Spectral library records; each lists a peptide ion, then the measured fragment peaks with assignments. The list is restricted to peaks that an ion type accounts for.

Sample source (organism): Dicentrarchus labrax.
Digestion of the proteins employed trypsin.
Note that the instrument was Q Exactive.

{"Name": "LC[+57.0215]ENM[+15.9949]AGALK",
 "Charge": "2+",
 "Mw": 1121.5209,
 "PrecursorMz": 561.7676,
 "peaks": {"84.045": [7, "E-H2O immonium"],"84.081": [12, "K-NH3 immonium"],"86.097": [100, "L/I immonium"],"102.055": [13, "E immonium"],"129.102": [25, "y1-H2O"],"130.086": [7, "y1-NH3"],"133.043": [8, "C(cam) immonium"],"147.113": [15, "y1"],"246.127": [7, "a2"],"260.197": [4, "y2"],"274.122": [9, "b2"],"331.234": [4, "y3"],"388.255": [7, "y4"],"404.121": [4, "int. C[+57.0215]EN"],"459.292": [6, "y5"],"505.225": [5, "y9^2"],"720.369": [4, "y7"],"785.416": [10, "y8-CH4SO"],"849.411": [12, "y8"],"1009.438": [5, "y9"]}}
How sure: 99%

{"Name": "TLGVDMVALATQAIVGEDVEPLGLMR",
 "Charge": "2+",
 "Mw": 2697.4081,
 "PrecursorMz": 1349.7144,
 "peaks": {"187.144": [12, "a2"],"215.138": [9, "b2"],"268.166": [7, "int. PLG"],"272.160": [13, "b3"],"306.160": [6, "y2"],"468.245": [11, "b5-H2O"],"476.265": [14, "y4"],"599.286": [15, "b6-H2O"],"617.298": [8, "b6"],"686.402": [100, "y6"],"698.357": [10, "b7-H2O"],"716.367": [7, "b7"],"769.390": [28, "b8-H2O"],"787.402": [13, "b8"],"815.443": [27, "y7"],"882.475": [14, "b9-H2O"],"900.485": [10, "b9"],"914.510": [36, "y8"],"953.517": [10, "b10-H2O"],"1029.538": [27, "y9"],"1158.583": [15, "y10"],"1215.605": [99, "y11"],"1271.661": [9, "b13"],"1314.673": [68, "y12"],"1427.753": [33, "y13"],"1428.755": [37, "y13 iso1"],"1498.795": [56, "y14"],"1609.823": [12, "y15-NH3"],"1626.845": [21, "y15"],"1727.904": [51, "y16"],"1798.938": [53, "y17"],"1912.033": [32, "y18"],"1983.056": [19, "y19"],"1984.065": [41, "y19 iso1"]}}
How sure: 99%

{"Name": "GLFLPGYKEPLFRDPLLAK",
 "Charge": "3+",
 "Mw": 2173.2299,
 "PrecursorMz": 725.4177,
 "peaks": {"155.082": [15, "int. PG"],"171.113": [19, "b2"],"183.149": [5, "int. LP-CO"],"200.139": [5, "y2-H2O"],"211.144": [5, "int. LP"],"218.150": [22, "y2"],"233.165": [15, "int. LF-CO"],"261.160": [6, "int. LF"],"268.165": [4, "int. LPG"],"292.165": [5, "int. YK"],"318.145": [14, "int. PGY"],"318.181": [100, "b3"],"324.228": [6, "int. PLL"],"331.234": [9, "y3"],"395.265": [4, "int. PLLA"],"403.270": [6, "a4"],"431.265": [5, "b4"],"446.240": [11, "int. PGYK"],"541.371": [53, "y5"],"575.282": [14, "int. PGYKE"],"585.355": [7, "y10^2"],"629.340": [12, "int. PLFRD"],"713.923": [6, "y12^2"],"823.966": [6, "y14^2"],"863.988": [4, "y15-NH3^2"],"872.493": [61, "y15^2"],"929.034": [4, "y16^2"],"929.536": [5, "y16^2 iso1"],"959.567": [4, "y8"],"1152.670": [4, "y10-NH3"],"1169.705": [47, "y10"],"1280.734": [4, "y11-H2O"],"1298.748": [14, "y11"]}}
How sure: 99%

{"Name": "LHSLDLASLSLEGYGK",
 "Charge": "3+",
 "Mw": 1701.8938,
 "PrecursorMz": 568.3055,
 "peaks": {"129.102": [100, "y1-H2O"],"136.076": [62, "Y immonium"],"147.113": [25, "y1"],"187.108": [20, "y2-NH3"],"204.134": [40, "y2"],"251.150": [54, "b2"],"338.182": [21, "b3"],"367.198": [21, "y3"],"424.220": [50, "y4"],"535.252": [22, "y5-H2O"],"548.283": [21, "b5-H2O"],"553.261": [56, "y5"],"566.295": [35, "b5"],"666.344": [33, "y6"],"679.377": [43, "b6"],"750.417": [27, "b7"],"753.376": [92, "y7"],"819.437": [46, "b8-H2O"],"837.446": [20, "b8"],"866.460": [29, "y8"],"953.496": [25, "y9"]}}
How sure: 99%

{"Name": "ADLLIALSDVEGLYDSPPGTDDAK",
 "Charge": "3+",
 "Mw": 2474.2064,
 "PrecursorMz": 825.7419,
 "peaks": {"187.072": [11, "b2"],"201.124": [17, "y2-NH3"],"218.150": [27, "y2"],"286.139": [11, "int. VEG"],"298.213": [12, "int. LIA"],"300.155": [83, "b3"],"342.202": [13, "int. DLL"],"353.182": [12, "int. PPGT"],"385.244": [18, "a4"],"400.694": [10, "y8^2"],"413.240": [40, "b4"],"526.324": [23, "b5"],"583.235": [12, "int. PPGTDD"],"597.362": [21, "b6"],"606.273": [12, "y6"],"703.325": [62, "y7"],"782.366": [12, "y15^2"],"800.378": [100, "y8"],"887.408": [42, "y9"],"1002.437": [26, "y10"],"1165.504": [37, "y11"],"1335.611": [13, "y13"]}}
How sure: 99%